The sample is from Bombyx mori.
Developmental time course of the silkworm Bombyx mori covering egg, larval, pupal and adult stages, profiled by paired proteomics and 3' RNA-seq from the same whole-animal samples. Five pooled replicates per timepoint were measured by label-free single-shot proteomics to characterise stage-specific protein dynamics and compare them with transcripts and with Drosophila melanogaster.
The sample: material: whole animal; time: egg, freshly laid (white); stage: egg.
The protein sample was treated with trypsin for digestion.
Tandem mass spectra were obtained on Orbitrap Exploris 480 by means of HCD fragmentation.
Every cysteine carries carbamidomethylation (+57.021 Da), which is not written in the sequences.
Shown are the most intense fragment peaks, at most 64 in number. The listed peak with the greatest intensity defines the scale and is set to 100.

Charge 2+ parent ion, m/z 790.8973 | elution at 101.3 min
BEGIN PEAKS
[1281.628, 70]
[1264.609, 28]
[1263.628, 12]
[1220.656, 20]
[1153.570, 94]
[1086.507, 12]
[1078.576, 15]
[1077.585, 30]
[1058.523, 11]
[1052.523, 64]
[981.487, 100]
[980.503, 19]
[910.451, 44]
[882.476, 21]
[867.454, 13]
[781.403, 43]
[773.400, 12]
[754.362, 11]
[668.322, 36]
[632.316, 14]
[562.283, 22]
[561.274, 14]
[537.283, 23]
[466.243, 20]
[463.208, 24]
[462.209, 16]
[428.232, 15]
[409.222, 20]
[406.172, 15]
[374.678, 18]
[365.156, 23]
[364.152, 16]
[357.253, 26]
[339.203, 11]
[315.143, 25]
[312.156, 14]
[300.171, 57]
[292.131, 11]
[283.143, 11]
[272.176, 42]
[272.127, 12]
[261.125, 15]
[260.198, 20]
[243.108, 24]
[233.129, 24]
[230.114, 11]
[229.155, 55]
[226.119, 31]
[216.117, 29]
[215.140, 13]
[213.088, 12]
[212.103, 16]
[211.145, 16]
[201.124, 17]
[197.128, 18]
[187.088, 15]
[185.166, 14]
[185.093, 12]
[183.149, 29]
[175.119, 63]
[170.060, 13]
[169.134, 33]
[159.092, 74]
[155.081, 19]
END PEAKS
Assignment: IWQTAAELMAGAYR (0.98)
Modified residues: none; Chemical formula: C71H109N19O20S; Calculated monoisotopic mass: 1579.7817 Da; Mass error: -1.0 ppm; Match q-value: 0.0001; Protein: Multifunctional fusion protein (101741966, A0A8R1WLM8); Taxon: Bombyx mori; Order taken from the database: I1-W2, A12-Y13
Labelled peaks:
| m/z | ion |
|---|---|
| 159.092 | immonium W |
| 175.119 | y1 |
| 212.103 | internal QT-H2O |
| 230.114 | internal QT |
| 272.127 | internal AAE |
| 272.176 | a2 |
| 292.131 | internal GAY |
| 300.171 | b2 |
| 409.222 | y3 |
| 428.232 | b3 |
| 466.243 | y4 |
| 537.283 | y5 |
| 632.316 | y12-H2O(2+) |
| 668.322 | y6 |
| 781.403 | y7 |
| 910.451 | y8 |
| 981.487 | y9 |
| 1052.523 | y10 |
| 1153.570 | y11 |
| 1263.628 | y12-H2O |
| 1264.609 | y12-NH3 |
| 1281.628 | y12 |